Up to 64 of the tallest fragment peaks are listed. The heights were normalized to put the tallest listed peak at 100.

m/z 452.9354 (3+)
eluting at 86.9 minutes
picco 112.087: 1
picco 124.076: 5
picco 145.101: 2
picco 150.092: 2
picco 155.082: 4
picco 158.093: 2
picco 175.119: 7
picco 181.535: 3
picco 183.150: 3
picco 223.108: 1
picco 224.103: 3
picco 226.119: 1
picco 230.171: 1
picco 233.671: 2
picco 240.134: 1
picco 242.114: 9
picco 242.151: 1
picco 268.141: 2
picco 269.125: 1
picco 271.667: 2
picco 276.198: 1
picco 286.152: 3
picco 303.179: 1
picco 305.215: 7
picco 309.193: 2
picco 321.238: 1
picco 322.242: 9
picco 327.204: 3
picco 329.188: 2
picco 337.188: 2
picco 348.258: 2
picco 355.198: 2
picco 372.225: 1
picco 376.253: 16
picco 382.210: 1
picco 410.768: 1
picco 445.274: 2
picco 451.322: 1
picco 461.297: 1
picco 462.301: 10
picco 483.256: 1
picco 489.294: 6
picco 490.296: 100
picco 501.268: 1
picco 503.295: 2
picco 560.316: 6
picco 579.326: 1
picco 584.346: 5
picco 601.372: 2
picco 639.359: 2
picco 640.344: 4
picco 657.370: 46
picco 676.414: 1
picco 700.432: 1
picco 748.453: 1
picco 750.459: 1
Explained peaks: b2 490.296 | y6 657.370 | b1 376.253 | a2 462.301 | int PGS 242.114 | y1 175.119 | whole tag 305.215 | y5 560.316 | y6-NH3 640.344 | int PG 155.082 | int PGS-H2O 224.103 | y2-NH3 286.152 | a1 348.258 | int LPGS 355.198 | y4 503.295 | y6-H2O 639.359 | y6 2+ 329.188 | y1-NH3 158.093 | int PGSLQ 483.256 | int LQ 242.151 | y2 303.179 | immonium R-NH3 112.087 | b4 700.432
Peptide call: [TMTpro]-ANPLPGSLQR - 99%
Mods: a TMTpro tag on the N-terminus | Precursor mass error: -0.2 ppm | Explained intensity: 76% | Backbone bonds with an ion: 7 of 9 | Source protein: CLIP-associating protein 2 (Clasp2, Q8BRT1) | Species: Mus musculus

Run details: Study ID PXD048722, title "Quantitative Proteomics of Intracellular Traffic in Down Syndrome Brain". Sample: Mus musculus. Sample details: strain: Ts65Dn x B6C3F1 offspring; material: cerebral cortex synaptic fraction; extract: Triton-insoluble synaptic fraction. Digestion protease: trypsin. The peptides were measured on Orbitrap Fusion.